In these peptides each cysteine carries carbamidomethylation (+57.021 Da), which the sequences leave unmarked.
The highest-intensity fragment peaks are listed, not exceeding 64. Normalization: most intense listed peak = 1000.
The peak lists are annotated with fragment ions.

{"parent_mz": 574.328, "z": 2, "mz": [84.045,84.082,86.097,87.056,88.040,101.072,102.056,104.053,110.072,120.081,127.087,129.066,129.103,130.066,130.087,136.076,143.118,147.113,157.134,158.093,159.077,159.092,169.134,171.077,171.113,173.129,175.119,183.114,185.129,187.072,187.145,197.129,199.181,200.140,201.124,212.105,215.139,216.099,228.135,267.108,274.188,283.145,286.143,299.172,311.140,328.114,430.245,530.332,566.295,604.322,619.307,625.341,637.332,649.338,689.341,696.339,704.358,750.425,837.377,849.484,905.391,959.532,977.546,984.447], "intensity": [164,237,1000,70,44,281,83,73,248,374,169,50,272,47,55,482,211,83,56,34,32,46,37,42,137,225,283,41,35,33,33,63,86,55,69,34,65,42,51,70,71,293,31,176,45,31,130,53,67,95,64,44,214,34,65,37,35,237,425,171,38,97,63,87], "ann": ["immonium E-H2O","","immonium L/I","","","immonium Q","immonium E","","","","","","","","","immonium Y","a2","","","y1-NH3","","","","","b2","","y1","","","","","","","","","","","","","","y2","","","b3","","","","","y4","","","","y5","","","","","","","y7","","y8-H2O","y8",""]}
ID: AVQVIAYEVR
Assignment confidence: confident, 99%
Bond coverage: 6 of 9; Neutral mass: 1146.641 Da; Peptide ends: one end was not made by the enzyme

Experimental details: Biological source: Enterobacter cloacae. Sample details: strain: ATCC 23355; material: cell lysate; extract: streptavidin enrichment of click-labelled proteins. The proteins underwent trypsin digestion. Recorded on Q Exactive Plus. Where isotope peaks gave a fragment's charge, it was converted to its singly charged m/z.